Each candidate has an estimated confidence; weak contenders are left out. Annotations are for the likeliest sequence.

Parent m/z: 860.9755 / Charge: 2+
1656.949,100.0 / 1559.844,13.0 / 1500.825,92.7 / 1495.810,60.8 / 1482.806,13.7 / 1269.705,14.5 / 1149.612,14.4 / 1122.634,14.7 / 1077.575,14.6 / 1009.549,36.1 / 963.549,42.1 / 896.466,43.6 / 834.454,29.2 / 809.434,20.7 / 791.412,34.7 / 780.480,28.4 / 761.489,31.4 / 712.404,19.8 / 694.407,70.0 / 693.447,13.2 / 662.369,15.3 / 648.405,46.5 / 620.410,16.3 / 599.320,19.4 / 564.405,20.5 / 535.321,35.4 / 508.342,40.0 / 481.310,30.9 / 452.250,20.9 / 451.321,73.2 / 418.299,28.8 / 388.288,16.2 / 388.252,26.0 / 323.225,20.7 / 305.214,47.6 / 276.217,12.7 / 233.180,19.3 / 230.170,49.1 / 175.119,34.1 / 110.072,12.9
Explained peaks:
  451.321 y1
  508.342 y2
  694.407 y4
  809.434 y5
  896.466 y6
  1009.549 y7
  1122.634 y8
  1269.705 y9
  452.250 b1
  599.320 b2
  712.404 b3
  535.321 b2-CH4SO
  648.405 b3-CH4SO
  761.489 b4-CH4SO
  963.549 b6-CH4SO
  1149.612 b8-CH4SO
  305.214 whole tag
Putative IDs:
1. [TMTpro]-M[Oxidation]FILSDGEGK[TMTpro], confident
Elemental formula: C64[13C]14H127N13[15N]4O23S
Calculated monoisotopic mass: 1719.9363 Da
Mass error: +0.1 ppm
Intensity explained: 46%
Cleavages seen: 8 of 9
From protein: Replication protein A 14 kDa subunit (RPA3, P35244)
Position in protein: 40-49
Measured neutral mass: 1719.936 Da
Stretches of unproven order: G7-E8

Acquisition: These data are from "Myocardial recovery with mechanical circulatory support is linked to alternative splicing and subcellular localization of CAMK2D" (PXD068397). Derived from Homo sapiens. Heart tissue reduced/alkylated (TCEP, chloroacetamide), SP3 Lys-C/trypsin digestion, TiO2 then Fe-NTA phosphopeptide enrichment, TMTpro labelling, high-pH reversed-phase fractionation into 12 fractions, nanoLC C18 on Q Exactive HF-X, DDA top15 HCD. Proteolysis: trypsin. Measurements were performed with Q Exactive HF-X as the instrument. Fragment m/z values are singly charged equivalents where a charge could be assigned, and as recorded otherwise.